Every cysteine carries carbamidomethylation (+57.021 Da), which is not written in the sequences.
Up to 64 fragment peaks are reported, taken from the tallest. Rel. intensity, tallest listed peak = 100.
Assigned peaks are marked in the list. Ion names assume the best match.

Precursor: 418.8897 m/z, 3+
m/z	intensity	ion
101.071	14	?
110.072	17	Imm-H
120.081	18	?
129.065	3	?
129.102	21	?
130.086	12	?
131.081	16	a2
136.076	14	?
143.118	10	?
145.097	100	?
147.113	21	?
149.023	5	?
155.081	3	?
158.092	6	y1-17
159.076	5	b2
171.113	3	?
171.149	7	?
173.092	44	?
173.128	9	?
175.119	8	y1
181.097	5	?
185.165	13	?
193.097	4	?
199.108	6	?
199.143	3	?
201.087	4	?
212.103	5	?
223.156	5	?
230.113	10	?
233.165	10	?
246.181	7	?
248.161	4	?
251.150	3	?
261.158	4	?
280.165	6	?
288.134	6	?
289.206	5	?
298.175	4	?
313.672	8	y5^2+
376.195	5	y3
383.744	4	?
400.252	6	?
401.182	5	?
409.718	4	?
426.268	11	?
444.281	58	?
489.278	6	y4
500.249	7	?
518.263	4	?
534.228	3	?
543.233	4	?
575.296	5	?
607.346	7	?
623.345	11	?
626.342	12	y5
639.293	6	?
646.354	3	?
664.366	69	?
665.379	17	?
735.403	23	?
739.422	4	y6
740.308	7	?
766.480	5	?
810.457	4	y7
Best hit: SANATAIHISNR
P(correct): 0.90
Close rivals: nothing close
Modifications: none | Chemical formula: C51H87N19O18 | Calculated monoisotopic mass: 1253.6476 Da | Share of listed intensity explained: 12% | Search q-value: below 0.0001 | Residues the ladder does not order: S1-A2, N3-T5, S10-N11

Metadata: Digestion enzyme: trypsin. Fragmentation by HCD.